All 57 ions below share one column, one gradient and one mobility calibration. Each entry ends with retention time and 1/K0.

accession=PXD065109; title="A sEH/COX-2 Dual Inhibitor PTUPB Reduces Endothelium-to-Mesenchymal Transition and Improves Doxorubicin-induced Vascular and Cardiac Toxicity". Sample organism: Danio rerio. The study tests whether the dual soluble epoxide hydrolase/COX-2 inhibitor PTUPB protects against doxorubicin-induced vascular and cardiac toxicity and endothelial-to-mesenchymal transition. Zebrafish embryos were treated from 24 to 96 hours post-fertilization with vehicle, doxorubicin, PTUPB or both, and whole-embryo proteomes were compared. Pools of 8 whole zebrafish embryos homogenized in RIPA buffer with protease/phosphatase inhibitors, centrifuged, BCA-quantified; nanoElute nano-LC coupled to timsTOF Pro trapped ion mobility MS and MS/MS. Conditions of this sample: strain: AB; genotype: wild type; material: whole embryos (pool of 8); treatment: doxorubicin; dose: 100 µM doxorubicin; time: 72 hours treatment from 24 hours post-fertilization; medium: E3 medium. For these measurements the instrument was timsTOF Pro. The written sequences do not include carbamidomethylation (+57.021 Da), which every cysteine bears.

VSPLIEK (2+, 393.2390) RT 26.9 min; 1/K0 = 0.737
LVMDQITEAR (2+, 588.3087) RT 63.5 min; 1/K0 = 0.900
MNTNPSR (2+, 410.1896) RT 15.7 min; 1/K0 = 0.728
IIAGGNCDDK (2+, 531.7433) RT 18.9 min; 1/K0 = 0.818
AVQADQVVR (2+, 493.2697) RT 23.4 min; 1/K0 = 0.805
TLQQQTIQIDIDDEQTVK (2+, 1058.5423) RT 61.4 min; 1/K0 = 1.165
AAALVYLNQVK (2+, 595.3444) RT 67.1 min; 1/K0 = 0.864
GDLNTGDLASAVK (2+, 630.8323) RT 58.8 min; 1/K0 = 0.944
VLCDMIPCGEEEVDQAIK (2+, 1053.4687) RT 66.9 min; 1/K0 = 1.156
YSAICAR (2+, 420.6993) RT 22.2 min; 1/K0 = 0.763
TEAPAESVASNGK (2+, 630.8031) RT 21.0 min; 1/K0 = 0.897
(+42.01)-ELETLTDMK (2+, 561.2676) RT 21.8 min; 1/K0 = 0.845
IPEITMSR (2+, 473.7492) RT 66.8 min; 1/K0 = 0.782
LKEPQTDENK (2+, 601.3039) RT 18.0 min; 1/K0 = 0.878
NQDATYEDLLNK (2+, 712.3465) RT 59.3 min; 1/K0 = 0.945
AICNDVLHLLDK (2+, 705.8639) RT 68.4 min; 1/K0 = 1.005
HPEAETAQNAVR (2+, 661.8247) RT 19.5 min; 1/K0 = 0.912
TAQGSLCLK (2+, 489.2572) RT 25.9 min; 1/K0 = 0.804
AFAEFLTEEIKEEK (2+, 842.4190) RT 68.3 min; 1/K0 = 1.103
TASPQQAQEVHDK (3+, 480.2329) RT 18.2 min; 1/K0 = 0.764
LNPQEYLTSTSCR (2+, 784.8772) RT 60.0 min; 1/K0 = 0.994
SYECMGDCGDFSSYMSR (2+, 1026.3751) RT 60.0 min; 1/K0 = 1.081
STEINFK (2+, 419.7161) RT 27.2 min; 1/K0 = 0.743
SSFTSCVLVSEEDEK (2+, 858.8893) RT 61.2 min; 1/K0 = 1.060
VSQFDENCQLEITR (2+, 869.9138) RT 58.9 min; 1/K0 = 1.031
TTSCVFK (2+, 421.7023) RT 23.2 min; 1/K0 = 0.741
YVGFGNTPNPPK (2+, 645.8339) RT 60.3 min; 1/K0 = 0.896
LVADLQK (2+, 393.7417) RT 25.5 min; 1/K0 = 0.731
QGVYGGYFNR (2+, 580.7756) RT 63.7 min; 1/K0 = 0.873
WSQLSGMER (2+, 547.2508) RT 62.7 min; 1/K0 = 0.831
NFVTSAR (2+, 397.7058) RT 23.3 min; 1/K0 = 0.737
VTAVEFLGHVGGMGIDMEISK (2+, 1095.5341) RT 68.6 min; 1/K0 = 1.255
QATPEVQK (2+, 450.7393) RT 18.6 min; 1/K0 = 0.780
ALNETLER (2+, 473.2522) RT 25.2 min; 1/K0 = 0.800
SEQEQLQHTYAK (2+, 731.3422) RT 22.4 min; 1/K0 = 0.993
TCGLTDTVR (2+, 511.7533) RT 25.1 min; 1/K0 = 0.825
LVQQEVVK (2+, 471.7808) RT 24.2 min; 1/K0 = 0.822
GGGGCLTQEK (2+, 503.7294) RT 17.8 min; 1/K0 = 0.798
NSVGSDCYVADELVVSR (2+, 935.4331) RT 63.7 min; 1/K0 = 1.088
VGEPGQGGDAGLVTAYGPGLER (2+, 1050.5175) RT 64.2 min; 1/K0 = 1.139
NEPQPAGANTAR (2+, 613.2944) RT 18.5 min; 1/K0 = 0.858
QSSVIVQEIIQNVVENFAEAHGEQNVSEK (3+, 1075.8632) RT 69.6 min; 1/K0 = 1.055
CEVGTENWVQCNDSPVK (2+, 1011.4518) RT 58.4 min; 1/K0 = 1.112
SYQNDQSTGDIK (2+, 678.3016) RT 20.7 min; 1/K0 = 0.906
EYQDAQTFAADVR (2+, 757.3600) RT 58.1 min; 1/K0 = 0.995
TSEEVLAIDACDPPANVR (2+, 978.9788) RT 61.6 min; 1/K0 = 1.105
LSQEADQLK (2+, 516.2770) RT 22.5 min; 1/K0 = 0.828
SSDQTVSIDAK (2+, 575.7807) RT 23.7 min; 1/K0 = 0.856
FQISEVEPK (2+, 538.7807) RT 64.3 min; 1/K0 = 0.823
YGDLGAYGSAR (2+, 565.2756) RT 58.0 min; 1/K0 = 0.864
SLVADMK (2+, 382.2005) RT 27.3 min; 1/K0 = 0.724
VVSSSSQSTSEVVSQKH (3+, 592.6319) RT 60.8 min; 1/K0 = 0.822
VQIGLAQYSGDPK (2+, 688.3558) RT 62.7 min; 1/K0 = 0.972
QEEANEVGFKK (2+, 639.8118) RT 22.1 min; 1/K0 = 0.907
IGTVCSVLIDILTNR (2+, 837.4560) RT 69.3 min; 1/K0 = 1.074
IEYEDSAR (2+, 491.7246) RT 21.2 min; 1/K0 = 0.810
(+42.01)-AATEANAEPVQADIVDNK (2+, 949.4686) RT 41.1 min; 1/K0 = 1.102